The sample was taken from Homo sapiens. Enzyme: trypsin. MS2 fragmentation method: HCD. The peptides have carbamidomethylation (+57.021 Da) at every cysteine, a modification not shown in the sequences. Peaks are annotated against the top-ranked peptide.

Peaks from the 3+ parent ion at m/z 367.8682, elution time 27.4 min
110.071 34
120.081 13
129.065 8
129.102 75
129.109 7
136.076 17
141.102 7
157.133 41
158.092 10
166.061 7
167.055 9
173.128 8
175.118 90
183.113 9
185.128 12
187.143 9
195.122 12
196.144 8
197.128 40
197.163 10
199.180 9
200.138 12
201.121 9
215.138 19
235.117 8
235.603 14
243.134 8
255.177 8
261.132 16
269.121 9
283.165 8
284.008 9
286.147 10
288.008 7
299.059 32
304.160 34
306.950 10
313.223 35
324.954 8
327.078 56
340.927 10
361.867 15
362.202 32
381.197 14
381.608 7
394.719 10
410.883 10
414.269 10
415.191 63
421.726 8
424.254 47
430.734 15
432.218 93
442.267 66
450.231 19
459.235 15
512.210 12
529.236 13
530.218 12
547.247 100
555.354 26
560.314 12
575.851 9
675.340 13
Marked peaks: y1 (175.118), y2 (304.160), y3 (432.218), y4 (547.247), b2 (200.138), b3 (313.223), b4 (442.267), b5 (555.354), y1-NH3 (158.092), y2-H2O (286.147), y3-NH3 (415.191), y4-H2O (529.236), y4-NH3 (530.218), b2-NH3 (183.113), b4-H2O (424.254), a4 (414.269), precursor-H2O(3+) (361.867), internal-AL-CO (157.133), internal-AL (185.128), internal-LE-CO (215.138), internal-LE (243.134)
Match: KALELDQER [highly likely, 90%]
Mods: none
Molecular formula: C46H80N14O17
Theoretical neutral mass: 1100.5826 Da
Precursor error: +0.2 ppm
Explained intensity: 53%
Observed mass: 1100.583 Da
Residues whose order the peaks leave open: K1-A2